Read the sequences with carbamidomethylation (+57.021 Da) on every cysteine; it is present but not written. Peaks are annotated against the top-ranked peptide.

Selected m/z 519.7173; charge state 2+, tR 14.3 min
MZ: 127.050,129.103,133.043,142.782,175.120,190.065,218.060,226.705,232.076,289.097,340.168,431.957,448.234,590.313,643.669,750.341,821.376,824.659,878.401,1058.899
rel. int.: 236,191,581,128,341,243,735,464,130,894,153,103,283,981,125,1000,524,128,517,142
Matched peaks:
mz,ion
175.120,y1 +R
448.234,y3 +CL
590.313,y5 +AA
750.341,y6 +C
821.376,y7 +A
878.401,y8 +G
218.060,b2 +CG
289.097,b3 +A
133.043,a1
190.065,a2
232.076,int(AC)
Candidates:
1) CGACAACLR (0.99)
Mass error: -0.4 ppm | Share of listed intensity explained: 79% | Bond coverage: 6 of 8 | From protein: Methyl-CpG-binding domain protein 1 (MBD1, Q9UIS9) | Location: 338-346 | Measured neutral mass: 1037.420 Da | Stretches of unproven order: C7-L8

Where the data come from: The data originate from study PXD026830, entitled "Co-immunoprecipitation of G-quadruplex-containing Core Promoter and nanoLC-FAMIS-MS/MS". Organism(s): Homo sapiens. Sample details: strain: HEK293T; material: nuclear extract; extract: pull-down with biotinylated G4-containing core promoter DNA; treatment: vehicle (DMSO). The digest was prepared with trypsin. Which instrument and fragmentation? Orbitrap Exploris 480 and HCD.